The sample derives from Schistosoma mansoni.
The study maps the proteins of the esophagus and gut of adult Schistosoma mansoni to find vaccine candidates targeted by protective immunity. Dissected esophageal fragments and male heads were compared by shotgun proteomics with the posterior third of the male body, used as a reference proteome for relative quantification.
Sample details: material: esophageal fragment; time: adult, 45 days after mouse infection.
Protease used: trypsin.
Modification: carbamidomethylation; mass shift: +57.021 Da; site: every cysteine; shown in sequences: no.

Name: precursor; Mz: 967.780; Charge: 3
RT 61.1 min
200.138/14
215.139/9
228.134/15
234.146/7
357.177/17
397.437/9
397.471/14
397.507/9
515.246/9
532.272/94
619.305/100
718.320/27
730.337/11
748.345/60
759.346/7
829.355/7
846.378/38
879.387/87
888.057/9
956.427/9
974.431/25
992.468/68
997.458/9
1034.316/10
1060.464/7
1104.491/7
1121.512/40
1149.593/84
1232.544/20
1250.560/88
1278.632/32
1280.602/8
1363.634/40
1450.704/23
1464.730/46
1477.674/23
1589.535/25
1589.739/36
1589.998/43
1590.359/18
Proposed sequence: SGGKDCLQQSYSLNLEELMESPNSSK
Match confidence: confident
Modifications: only the fixed ones
Calculated mass: 2900.3168 Da
Intensity explained: 67%
Organism: Schistosoma mansoni
Neutral mass: 2900.318 Da
Fragment annotation: 200.138 is int LN-CO, 228.134 is int LN, 234.146 is y_2+, 357.177 is int NLE, 515.246 is y_5-NH3+, 532.272 is y_5+, 619.305 is y_6+, 718.320 is b_7+, 730.337 is y_7-H2O+, 748.345 is y_7+, 829.355 is b_8-NH3+, 846.378 is b_8+, 879.387 is y_8+, 956.427 is b_9-H2O+, 974.431 is b_9+, 992.468 is y_9+, 1104.491 is y_10-NH3+, 1121.512 is y_10+, 1232.544 is y_11-H2O+, 1250.560 is y_11+, 1363.634 is y_12+, 1477.674 is y_13+